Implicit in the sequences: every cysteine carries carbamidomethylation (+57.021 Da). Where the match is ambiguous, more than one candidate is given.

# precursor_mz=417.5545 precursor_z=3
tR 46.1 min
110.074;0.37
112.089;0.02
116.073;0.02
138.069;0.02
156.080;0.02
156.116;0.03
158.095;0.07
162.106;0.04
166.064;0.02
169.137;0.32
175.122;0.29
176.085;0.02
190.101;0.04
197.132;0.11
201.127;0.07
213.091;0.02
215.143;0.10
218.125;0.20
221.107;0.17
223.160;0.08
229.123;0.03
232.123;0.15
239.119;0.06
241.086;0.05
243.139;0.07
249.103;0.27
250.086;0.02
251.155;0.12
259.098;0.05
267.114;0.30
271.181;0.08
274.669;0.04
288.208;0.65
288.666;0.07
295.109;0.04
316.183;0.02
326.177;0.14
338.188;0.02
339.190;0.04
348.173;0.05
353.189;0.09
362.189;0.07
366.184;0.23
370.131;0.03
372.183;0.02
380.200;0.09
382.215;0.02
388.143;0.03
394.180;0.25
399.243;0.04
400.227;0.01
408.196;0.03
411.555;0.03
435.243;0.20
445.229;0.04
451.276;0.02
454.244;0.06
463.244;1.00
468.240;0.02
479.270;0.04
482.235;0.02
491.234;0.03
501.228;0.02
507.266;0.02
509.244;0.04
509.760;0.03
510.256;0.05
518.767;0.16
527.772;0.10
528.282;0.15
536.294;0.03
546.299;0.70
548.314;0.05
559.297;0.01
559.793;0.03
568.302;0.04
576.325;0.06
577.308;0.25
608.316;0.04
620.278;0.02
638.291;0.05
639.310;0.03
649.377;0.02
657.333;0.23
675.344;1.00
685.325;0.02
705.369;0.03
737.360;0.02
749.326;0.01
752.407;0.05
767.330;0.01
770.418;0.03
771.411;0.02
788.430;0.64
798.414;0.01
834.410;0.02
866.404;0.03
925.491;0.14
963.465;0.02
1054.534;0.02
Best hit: PVEHLEEEIR, 0.99
Modifications: none | Elemental formula: C54H87N15O19 | Calculated mass: 1249.6303 Da | Share of listed intensity explained: 84% | Source protein: Receptor-type tyrosine-protein phosphatase epsilon (PTPRE, P23469) | Protein positions: 116-125 | Species: Homo sapiens | Precursor neutral mass: 1249.642 Da | Residues whose order the peaks leave open: none
Peak labels: 175.122 -> y1, 288.208 -> y2, 546.299 -> y4, 675.344 -> y5, 788.430 -> y6, 925.491 -> y7, 1054.534 -> y8, 527.772 -> y8^2, 577.308 -> y9^2, 197.132 -> b2, 326.177 -> b3, 463.244 -> b4, 232.123 -> b4^2, 576.325 -> b5, 288.666 -> b5^2, 705.369 -> b6, 353.189 -> b6^2, 834.410 -> b7, 963.465 -> b8, 482.235 -> b8^2, 158.095 -> y1-NH3, 271.181 -> y2-NH3, 399.243 -> y3-H2O, 400.227 -> y3-NH3, 528.282 -> y4-H2O, 657.333 -> y5-H2O, 770.418 -> y6-H2O, 454.244 -> y7-H2O^2, 518.767 -> y8-H2O^2, 568.302 -> y9-H2O^2, 445.229 -> b4-H2O, 169.137 -> a2, 435.243 -> a4, 411.555 -> prec-H2O^3, 201.127 -> int(VE-CO), 215.143 -> int(LE-CO), 223.160 -> int(HL-CO), 229.123 -> int(VE), 239.119 -> int(EH-CO), 241.086 -> int(EE-H2O), 243.139 -> int(LE), 249.103 -> int(EH-H2O), 251.155 -> int(HL), 259.098 -> int(EE), 267.114 -> int(EH), 348.173 -> int(VEH-H2O), 362.189 -> int(EHL-H2O), 366.184 -> int(VEH), 370.131 -> int(EEE-H2O), 372.183 -> int(LEE), 380.200 -> int(EHL), 388.143 -> int(EEE), 479.270 -> int(VEHL), 501.228 -> int(LEEE), 509.244 -> int(EHLE), 110.074 -> imm(H), 112.089 -> imm(R-NH3)

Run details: Taxon: Homo sapiens. Dissociation method: HCD.